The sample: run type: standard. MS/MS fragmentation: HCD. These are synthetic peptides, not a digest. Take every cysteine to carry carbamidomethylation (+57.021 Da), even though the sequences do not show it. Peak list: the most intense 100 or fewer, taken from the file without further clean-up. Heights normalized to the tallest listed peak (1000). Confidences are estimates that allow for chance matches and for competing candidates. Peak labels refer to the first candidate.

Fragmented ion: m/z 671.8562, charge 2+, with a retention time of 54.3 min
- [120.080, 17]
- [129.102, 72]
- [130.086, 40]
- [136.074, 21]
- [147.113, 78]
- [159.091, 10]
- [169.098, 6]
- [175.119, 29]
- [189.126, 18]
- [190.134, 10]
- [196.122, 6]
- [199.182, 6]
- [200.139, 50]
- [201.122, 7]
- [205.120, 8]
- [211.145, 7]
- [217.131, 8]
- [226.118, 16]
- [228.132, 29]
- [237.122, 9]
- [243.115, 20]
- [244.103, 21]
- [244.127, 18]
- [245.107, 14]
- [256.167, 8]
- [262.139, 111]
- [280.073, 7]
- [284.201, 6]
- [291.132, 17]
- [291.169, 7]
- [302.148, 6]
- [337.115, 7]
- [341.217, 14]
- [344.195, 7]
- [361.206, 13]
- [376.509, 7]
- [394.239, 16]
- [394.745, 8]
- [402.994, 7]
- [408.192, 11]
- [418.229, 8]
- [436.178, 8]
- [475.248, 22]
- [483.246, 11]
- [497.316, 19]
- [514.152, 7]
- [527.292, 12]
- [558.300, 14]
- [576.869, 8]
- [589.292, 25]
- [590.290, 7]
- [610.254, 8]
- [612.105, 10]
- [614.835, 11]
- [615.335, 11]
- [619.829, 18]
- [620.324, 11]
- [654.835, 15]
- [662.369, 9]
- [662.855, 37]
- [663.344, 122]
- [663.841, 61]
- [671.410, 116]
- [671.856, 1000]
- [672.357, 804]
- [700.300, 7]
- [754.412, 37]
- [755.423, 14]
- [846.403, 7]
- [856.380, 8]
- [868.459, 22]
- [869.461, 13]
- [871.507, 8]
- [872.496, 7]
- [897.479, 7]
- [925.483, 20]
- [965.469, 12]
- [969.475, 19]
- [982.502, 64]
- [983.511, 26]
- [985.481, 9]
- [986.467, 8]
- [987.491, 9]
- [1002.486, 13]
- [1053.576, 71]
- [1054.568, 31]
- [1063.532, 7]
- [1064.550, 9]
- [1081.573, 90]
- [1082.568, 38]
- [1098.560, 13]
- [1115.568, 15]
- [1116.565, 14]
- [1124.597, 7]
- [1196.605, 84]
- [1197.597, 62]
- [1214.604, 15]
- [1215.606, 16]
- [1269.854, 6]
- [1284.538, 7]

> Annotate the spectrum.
{"129.102": "y1-H2O", "130.086": "y1-NH3", "147.113": "y1", "200.139": "a2", "228.132": "b2", "244.127": "y2-H2O", "262.139": "y2", "341.217": "b3", "361.206": "y3", "418.229": "y4", "475.248": "y5", "483.246": "b9-NH3^2", "497.316": "b4", "527.292": "internal LRQE", "558.300": "y10^2", "589.292": "y6", "614.835": "y11^2", "615.335": "y11^2 iso1", "662.855": "precursor-H2O^2", "663.344": "precursor-NH3^2", "663.841": "precursor-NH3^2 iso1", "671.856": "precursor^2", "672.357": "precursor^2 iso1", "754.412": "b6", "846.403": "y8", "868.459": "b7", "869.461": "b7 iso1", "925.483": "b8", "965.469": "b9-NH3", "982.502": "b9", "983.511": "b9 iso1", "1002.486": "y9", "1053.576": "a10", "1064.550": "b10-NH3", "1081.573": "b10", "1082.568": "b10 iso1", "1098.560": "y10-NH3", "1115.568": "y10", "1116.565": "y10 iso1", "1196.605": "b11"}

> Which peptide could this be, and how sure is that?
NLLRQENGGVDK (0.99)

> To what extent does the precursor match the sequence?
The error is -1.7 ppm relative to the theoretical m/z of 671.8573.

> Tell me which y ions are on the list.
y1, y2, y3, y4, y5, y6, y8, y9, y10 and y11.